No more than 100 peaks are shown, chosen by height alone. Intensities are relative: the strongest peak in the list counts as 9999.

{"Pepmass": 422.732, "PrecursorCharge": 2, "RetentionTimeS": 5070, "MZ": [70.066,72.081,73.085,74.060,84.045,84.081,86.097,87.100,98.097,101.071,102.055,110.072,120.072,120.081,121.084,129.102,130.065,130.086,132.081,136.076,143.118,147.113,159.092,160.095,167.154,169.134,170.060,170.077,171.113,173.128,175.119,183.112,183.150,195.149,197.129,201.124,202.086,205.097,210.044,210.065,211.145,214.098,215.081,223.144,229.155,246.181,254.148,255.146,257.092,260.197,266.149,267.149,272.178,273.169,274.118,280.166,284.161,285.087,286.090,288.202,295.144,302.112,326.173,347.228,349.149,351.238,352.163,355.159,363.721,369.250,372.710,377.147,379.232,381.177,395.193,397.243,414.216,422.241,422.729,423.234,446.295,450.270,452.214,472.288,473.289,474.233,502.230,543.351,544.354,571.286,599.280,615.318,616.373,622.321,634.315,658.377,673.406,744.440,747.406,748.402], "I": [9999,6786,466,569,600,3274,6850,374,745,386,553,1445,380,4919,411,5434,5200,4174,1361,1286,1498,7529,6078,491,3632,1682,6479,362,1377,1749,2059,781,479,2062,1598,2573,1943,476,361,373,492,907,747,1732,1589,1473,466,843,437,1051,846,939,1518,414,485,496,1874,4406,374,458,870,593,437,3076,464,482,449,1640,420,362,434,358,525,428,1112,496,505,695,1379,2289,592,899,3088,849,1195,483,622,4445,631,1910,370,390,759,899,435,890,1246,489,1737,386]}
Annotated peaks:
70.066 imm. P
72.081 imm. V
73.085 imm. V M+1
84.081 imm. K-NH3
86.097 imm. L/I
87.100 imm. L/I M+1
129.102 y(1)-H2O+
130.086 y(1)-NH3+
147.113 y(1)+
159.092 imm. W
160.095 imm. W M+1
260.197 y(2)+
266.149 int. PVS-H2O
272.178 y(5)++
274.118 a(2)+
284.161 int. PVS
302.112 b(2)+
347.228 y(3)+
397.243 int. PVSL
414.216 precursor-NH3++
422.729 precursor++
446.295 y(4)+
543.351 y(5)+
544.354 y(5)+ M+1
658.377 y(6)+
Interpretation: WDPVSLK [0.99]
Formula: C40H61N9O11; Monoisotopic mass: 843.4491 Da; Intensity explained: 44%; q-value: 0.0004; Taxon: Caenorhabditis elegans; Measured neutral mass: 843.449 Da; Order not fixed by the main ion series: none

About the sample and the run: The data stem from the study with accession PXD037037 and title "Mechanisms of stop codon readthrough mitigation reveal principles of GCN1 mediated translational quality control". Species in the dataset: Caenorhabditis elegans and Homo sapiens. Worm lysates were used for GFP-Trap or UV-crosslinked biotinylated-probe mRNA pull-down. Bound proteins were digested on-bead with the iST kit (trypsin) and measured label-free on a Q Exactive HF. The enzyme used for digestion was trypsin. Note that the data were acquired on Q Exactive HF with HCD fragmentation.